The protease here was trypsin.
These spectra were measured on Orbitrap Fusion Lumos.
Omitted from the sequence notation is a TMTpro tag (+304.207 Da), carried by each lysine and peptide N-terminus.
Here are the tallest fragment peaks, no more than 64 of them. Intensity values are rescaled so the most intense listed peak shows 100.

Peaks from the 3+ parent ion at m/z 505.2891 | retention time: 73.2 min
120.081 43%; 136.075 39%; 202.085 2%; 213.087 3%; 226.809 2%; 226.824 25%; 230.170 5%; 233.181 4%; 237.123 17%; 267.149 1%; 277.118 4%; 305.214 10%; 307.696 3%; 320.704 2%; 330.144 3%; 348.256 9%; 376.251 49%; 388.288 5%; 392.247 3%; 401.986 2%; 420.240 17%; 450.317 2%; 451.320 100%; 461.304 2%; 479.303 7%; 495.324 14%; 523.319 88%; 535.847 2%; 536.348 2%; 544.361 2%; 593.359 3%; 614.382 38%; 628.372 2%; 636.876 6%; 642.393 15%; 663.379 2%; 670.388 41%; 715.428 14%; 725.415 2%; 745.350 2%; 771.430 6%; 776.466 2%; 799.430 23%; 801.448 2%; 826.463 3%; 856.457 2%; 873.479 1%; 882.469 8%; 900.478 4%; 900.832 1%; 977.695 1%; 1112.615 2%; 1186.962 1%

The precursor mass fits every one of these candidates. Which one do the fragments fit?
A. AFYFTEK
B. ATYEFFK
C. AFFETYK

C = AFFETYK. b and y ion matches: 3 for A, 2 for B and 9 for C.

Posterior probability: 0.99
Peak assignments: F immonium at 120.081, Y immonium at 136.075, int. FE at 277.118, whole tag at 305.214, y2²⁺ at 307.696, a1 at 348.256, b1 at 376.251, y1 at 451.320, a2 at 495.324, b2 at 523.319, y2 at 614.382, a3 at 642.393, b3 at 670.388, y3 at 715.428, a4 at 771.430, b4 at 799.430, y4-H2O at 826.463, b5-H2O at 882.469, b5 at 900.478